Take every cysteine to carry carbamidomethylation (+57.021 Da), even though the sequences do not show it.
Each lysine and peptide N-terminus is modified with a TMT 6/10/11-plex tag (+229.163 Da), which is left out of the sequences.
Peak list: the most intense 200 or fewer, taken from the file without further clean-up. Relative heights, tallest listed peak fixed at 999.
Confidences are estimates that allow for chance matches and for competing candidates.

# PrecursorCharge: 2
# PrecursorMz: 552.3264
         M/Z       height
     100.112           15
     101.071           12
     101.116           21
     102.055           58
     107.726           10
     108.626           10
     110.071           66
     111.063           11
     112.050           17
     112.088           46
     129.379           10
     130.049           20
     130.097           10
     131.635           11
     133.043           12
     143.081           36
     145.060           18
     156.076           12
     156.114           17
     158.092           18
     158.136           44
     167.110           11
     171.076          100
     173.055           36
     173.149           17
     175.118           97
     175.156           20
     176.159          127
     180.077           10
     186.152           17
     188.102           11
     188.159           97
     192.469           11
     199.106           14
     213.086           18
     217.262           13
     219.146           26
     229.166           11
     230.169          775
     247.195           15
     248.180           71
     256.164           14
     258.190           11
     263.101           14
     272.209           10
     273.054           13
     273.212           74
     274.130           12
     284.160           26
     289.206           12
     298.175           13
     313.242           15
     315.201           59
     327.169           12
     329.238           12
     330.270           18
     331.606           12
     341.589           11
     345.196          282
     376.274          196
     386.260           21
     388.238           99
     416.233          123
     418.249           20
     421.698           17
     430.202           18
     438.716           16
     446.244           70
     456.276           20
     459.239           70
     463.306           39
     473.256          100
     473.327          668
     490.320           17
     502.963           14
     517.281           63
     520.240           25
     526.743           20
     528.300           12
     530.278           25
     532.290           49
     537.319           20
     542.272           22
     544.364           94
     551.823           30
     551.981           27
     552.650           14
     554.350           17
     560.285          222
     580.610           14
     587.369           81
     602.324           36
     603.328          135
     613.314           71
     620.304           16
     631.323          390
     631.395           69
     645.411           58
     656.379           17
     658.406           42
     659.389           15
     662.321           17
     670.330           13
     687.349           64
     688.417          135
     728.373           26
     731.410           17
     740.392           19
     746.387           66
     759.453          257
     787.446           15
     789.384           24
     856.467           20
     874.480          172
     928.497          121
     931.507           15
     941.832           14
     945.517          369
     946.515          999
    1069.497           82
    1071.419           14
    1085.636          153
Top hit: DAGSAPK, 0.99
Modifications: only the fixed ones
Molecular formula: C42[13C]8H84N10[15N]2O15
Error: -0.5 ppm
Cleavages seen: 6 of 6
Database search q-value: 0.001
Protein: DNA polymerase (NEMVEDRAFT_v1g233970, A7RH52)
Position in protein: 898-904
Protein's organism: Nematostella vectensis
Assignments:
376.274 → y1
473.327 → y2
544.364 → y3
631.395 → y4
688.417 → y5
759.453 → y6
345.196 → b1
416.233 → b2
473.256 → b3
560.285 → b4
631.323 → b5
728.373 → b6
542.272 → b4-18
613.314 → b5-18
388.238 → a2
532.290 → a4
603.328 → a5
230.169 → whole tag

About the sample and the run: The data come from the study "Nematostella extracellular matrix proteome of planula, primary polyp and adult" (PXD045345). The sample was prepared from Nematostella vectensis. Sample details: material: decellularized mesoglea (extracellular matrix). Proteolysis was carried out with trypsin. Acquisition instrument: Q Exactive.